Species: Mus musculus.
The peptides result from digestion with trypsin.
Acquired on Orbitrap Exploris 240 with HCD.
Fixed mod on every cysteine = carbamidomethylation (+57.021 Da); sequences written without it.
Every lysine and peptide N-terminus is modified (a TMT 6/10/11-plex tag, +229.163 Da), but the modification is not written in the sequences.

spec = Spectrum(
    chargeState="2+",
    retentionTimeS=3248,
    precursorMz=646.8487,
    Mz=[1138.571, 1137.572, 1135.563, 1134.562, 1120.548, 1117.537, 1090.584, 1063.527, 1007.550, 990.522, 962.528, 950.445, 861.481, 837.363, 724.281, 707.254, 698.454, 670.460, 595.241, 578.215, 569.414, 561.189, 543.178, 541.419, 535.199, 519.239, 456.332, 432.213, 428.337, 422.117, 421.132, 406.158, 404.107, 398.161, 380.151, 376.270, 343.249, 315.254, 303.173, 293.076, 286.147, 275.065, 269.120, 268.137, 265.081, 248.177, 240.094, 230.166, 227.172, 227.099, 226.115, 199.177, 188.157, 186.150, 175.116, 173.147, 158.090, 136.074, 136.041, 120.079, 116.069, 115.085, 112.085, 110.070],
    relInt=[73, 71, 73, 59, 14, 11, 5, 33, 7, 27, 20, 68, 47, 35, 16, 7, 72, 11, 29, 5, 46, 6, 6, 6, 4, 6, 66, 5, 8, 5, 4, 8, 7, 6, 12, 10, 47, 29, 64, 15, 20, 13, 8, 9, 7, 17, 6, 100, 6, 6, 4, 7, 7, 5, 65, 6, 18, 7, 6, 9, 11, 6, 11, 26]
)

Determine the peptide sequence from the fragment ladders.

Taking the precursor at m/z 646.8487 with its charge of 2+, we get a neutral mass of 1291.683 Da.

Reading the y ions from the C-terminus, with water plus a proton (19.018) as the start:
y1 175.116: +156.098 = R
y2 303.173: +128.057 = Q
y3 432.213: +129.040 = E
y4 595.241: +163.028 = M(+31.99)
y5 724.281: +129.040 = E
y6 837.363: +113.082 = L/I
y7 950.445: +113.082 = L/I
Mass difference, last y ion to MH+: 342.25 = L/I with the terminal +229.16

The b ladder begins at 1.007 (a proton) and is read from the N-terminus:
b1 343.249: +342.242 = L/I with the terminal +229.16
b2 456.332: +113.083 = L/I
b3 569.414: +113.082 = L/I
b4 698.454: +129.040 = E
b5 861.481: +163.027 = M(+31.99)
b6 990.522: +129.041 = E
Last b ion to MH+ minus water: 284.16 = a gap consistent with Q + R

Calculated mass 1291.701 Da; matched peptide LLIEM(diox)EQR. The mass differences alone cannot distinguish L from I.

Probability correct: 0.90
Peak annotations: 112.09 imm(R-NH3), 158.09 y1-NH3, 175.12 y1, 199.18 int. LI-CO, 227.17 int. LI, 230.17 intact tag, 265.08 int. EM(diox)-CO, 275.07 int. EM(diox)-H2O, 286.15 y2-NH3, 293.08 int. EM(diox), 303.17 y2, 315.25 a1, 343.25 b1, 404.11 int. EM(diox)E-H2O, 406.16 int. IEM(diox), 421.13 int. M(diox)EQ, 422.12 int. EM(diox)E, 428.34 a2, 432.21 y3, 456.33 b2, 519.24 int. LIEM(diox), 535.20 int. IEM(diox)E, 541.42 a3, 569.41 b3, 578.22 y4-NH3, 595.24 y4, 670.46 a4, 698.45 b4, 707.25 y5-NH3, 724.28 y5, 837.36 y6, 861.48 b5, 950.45 y7, 962.53 a6, 990.52 b6